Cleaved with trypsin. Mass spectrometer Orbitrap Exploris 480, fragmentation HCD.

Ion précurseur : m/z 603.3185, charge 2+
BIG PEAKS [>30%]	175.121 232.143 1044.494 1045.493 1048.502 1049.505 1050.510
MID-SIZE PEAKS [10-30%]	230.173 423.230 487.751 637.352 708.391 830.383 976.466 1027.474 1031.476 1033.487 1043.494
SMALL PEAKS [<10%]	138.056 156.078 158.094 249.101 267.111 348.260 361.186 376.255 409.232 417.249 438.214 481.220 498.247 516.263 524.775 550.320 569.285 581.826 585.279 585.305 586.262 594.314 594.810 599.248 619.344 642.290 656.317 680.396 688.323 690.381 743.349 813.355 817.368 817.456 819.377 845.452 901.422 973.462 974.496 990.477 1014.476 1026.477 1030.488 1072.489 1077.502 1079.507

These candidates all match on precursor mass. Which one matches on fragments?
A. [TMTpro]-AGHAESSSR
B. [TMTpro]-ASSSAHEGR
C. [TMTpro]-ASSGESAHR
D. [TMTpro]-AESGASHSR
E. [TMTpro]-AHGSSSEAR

It is B, [TMTpro]-ASSSAHEGR. Matched b and y ions stand at 4 for A, 17 for B, 7 for C, 4 for D and 4 for E.

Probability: 0.99
Ion assignments: 175.121 y1; 232.143 y2; 361.186 y3; 498.247 y4; 569.285 y5; 656.317 y6; 743.349 y7; 830.383 y8; 376.255 b1; 550.320 b3; 637.352 b4; 708.391 b5; 845.452 b6; 423.230 b6²⁺; 974.496 b7; 487.751 b7²⁺; 516.263 b8²⁺; 158.094 y1-NH3; 481.220 y4-NH3; 813.355 y8-NH3; 619.344 b4-H2O; 690.381 b5-H2O; 348.260 a1; 680.396 a5; 817.456 a6; 594.314 parent-H2O²⁺; 594.810 parent-NH3²⁺